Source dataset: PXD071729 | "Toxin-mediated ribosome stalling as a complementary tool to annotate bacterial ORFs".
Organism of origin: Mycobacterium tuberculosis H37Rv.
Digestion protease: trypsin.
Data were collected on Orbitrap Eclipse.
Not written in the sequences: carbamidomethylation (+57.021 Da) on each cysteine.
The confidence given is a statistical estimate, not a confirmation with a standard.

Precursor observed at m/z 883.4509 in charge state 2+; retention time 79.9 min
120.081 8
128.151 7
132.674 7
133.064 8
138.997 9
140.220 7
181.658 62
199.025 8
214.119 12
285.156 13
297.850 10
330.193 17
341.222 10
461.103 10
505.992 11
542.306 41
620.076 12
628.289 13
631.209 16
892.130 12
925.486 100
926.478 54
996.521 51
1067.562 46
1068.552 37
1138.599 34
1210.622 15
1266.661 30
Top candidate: VNASQGAAAAPTANGPGGVR
ID confidence: fairly high, 90%
PTMs: none
Formula: C72H120N26O26
Precursor error: +0.3 ppm
Matched intensity: 50%
Cleavages seen: 8 of 19
Protein match: Elongation factor G-like protein (Rv0120c, P9WNM9)
Organism: Mycobacterium tuberculosis
Observed mass: 1764.887 Da
Stretches of unproven order: V1-N2, S4-Q5, G6-A7, P11-N14, G15-R20
Ions assigned:
925.49	y10
996.52	y11
1067.56	y12
542.31	y6
1138.60	y13
1266.66	y15
285.16	b3
214.12	b2